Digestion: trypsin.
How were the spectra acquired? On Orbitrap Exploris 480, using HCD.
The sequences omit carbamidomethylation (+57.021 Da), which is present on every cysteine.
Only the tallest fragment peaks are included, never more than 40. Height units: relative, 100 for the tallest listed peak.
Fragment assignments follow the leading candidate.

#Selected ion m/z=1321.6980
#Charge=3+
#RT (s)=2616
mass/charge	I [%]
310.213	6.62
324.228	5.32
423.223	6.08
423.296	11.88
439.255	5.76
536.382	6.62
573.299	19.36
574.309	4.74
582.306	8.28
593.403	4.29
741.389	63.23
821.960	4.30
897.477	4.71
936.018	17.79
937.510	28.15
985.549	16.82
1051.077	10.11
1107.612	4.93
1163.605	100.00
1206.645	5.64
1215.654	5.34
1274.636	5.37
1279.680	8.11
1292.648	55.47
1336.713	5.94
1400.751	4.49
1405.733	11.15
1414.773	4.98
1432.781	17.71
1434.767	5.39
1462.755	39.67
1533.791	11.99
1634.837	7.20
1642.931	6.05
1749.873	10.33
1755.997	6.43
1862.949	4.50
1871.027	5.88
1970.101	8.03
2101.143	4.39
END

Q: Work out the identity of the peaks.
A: 573.30 [y5+]; 741.39 [y7+]; 937.51 [y9+]; 1163.61 [y11+]; 582.31 [y11++]; 1292.65 [y12+]; 1405.73 [y13+]; 1462.76 [y14+]; 1533.79 [y15+]; 1634.84 [y16+]; 1749.87 [y17+]; 1862.95 [y18+]; 324.23 [b3+]; 423.30 [b4+]; 536.38 [b5+]; 593.40 [b6+]; 1432.78 [b14+]; 1642.93 [b16+]; 821.96 [b16++]; 1756.00 [b17+]; 1871.03 [b18+]; 936.02 [b18++]; 1970.10 [b19+]; 985.55 [b19++]; 2101.14 [b20+]; 1051.08 [b20++]; 1107.61 [b21++]; 1215.65 [b23++]; 1279.68 [b25++]; 1400.75 [b27++]; 1274.64 [y12-H2O+]; 1414.77 [b14-H2O+]; 1206.65 [b23-H2O++]; 310.21 [int(PLV)]; 423.22 [int(PEPV)]; 439.26 [int(PLLD)]

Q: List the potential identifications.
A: LPLVIGLEQGHSSTPLLDVMLDTAGIEPEPVPAPTEAR (0.99)

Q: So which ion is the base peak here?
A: The signal at m/z 1163.605 corresponds to y11+, namely the last 11 residues (PEPVPAPTEAR), charge 1+.